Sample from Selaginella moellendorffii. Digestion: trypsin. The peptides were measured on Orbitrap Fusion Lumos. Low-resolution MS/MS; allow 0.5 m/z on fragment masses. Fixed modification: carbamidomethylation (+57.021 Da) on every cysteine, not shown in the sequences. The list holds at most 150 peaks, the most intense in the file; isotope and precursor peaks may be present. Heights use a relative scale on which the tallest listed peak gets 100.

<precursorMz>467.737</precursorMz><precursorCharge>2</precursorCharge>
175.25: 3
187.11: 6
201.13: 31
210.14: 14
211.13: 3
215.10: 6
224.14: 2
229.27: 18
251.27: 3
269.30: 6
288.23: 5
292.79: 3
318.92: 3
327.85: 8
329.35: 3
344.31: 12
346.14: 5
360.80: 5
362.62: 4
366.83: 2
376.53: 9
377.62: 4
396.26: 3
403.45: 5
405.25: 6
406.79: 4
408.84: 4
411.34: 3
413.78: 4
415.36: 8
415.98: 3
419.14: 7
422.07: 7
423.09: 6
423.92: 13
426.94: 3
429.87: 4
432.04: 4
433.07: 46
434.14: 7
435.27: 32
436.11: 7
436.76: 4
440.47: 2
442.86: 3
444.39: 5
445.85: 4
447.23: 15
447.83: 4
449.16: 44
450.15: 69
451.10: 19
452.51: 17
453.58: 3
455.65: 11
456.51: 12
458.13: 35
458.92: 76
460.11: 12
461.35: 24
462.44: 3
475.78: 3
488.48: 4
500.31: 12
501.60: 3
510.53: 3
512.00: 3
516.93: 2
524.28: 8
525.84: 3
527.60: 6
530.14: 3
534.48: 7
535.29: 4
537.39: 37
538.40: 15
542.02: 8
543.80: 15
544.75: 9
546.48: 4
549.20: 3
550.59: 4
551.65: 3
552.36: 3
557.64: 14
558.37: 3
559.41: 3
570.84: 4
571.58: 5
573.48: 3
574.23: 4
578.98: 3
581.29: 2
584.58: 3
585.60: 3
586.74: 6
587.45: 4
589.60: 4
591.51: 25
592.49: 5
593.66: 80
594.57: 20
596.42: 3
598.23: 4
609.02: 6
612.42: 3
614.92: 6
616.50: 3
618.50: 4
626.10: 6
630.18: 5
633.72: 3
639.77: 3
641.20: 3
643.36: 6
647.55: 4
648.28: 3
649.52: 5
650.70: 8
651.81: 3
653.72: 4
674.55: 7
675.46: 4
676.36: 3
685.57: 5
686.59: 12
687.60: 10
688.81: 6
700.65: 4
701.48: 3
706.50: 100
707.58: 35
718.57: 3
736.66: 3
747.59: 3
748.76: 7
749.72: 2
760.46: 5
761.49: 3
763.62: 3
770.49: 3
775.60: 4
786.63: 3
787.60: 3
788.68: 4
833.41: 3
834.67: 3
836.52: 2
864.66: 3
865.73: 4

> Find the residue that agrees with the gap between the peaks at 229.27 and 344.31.
A difference of 115.04 is observed; it matches aspartate (D), residue mass 115.03.

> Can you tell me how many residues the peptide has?
8 residues in total.

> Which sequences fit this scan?
DIDGVM[Oxidation]IR [probable]

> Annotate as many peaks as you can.
y1 175.25; a2 201.13; b2 229.27; b3 344.31; y3 435.27; y3 iso1 436.11; parent-18(2+) 458.92; b5 500.31; y4 534.48; y5 591.51; y5 iso1 592.49; y6 706.50; y6 iso1 707.58; b7 760.46

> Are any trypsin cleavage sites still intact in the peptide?
The peptide contains none.

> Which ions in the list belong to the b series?
b2, b3, b5 and b7.

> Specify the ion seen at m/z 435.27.
For m/z 435.27, the assignment is y3: the last 3 residues (MIR), charge 1+.